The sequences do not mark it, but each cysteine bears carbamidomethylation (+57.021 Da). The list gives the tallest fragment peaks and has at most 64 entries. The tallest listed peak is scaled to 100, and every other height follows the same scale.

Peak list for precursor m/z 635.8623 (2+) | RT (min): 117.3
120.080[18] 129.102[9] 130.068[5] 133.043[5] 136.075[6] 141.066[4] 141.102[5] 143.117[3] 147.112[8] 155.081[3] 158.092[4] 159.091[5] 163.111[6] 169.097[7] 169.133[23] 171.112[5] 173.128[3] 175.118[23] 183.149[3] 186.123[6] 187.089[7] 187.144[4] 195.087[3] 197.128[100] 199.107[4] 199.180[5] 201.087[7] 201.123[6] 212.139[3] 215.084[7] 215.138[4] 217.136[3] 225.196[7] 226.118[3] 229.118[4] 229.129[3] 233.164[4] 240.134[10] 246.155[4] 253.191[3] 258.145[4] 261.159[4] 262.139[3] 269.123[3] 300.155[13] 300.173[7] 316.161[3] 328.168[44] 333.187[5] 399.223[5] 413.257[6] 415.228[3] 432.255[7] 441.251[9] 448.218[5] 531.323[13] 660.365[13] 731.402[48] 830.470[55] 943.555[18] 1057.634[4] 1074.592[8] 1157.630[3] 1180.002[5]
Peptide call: (+26.02)-LGMIVAEVVSAR (0.80)
Precursor neutral mass: 1269.710 Da
Explained peaks:
- internal VA-CO, 143.117
- y1-NH3, 158.092
- a2, 169.133
- internal VA, 171.112
- y1, 175.118
- b2, 197.128
- internal AE, 201.087
- internal EV-CO, 201.123
- internal EV, 229.118
- y2-NH3, 229.129
- internal VSA-H2O, 240.134
- y2, 246.155
- internal VSA, 258.145
- internal VAE, 300.155
- a3, 300.173
- y3-NH3, 316.161
- b3, 328.168
- y3, 333.187
- internal VAEV, 399.223
- a4, 413.257
- y4-NH3, 415.228
- y4, 432.255
- b4, 441.251
- y5, 531.323
- y6, 660.365
- y7, 731.402
- y8, 830.470
- y9, 943.555
- y10, 1074.592

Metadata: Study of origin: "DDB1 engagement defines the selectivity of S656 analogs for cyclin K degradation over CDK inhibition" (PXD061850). The sample was obtained from Homo sapiens. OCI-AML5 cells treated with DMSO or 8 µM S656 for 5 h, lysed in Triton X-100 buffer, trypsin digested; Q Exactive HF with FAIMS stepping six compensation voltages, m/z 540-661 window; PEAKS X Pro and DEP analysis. Experimental condition: strain: OCI-AML5; material: cells. Proteolysis was carried out with trypsin. Instrument: Q Exactive HF, HCD.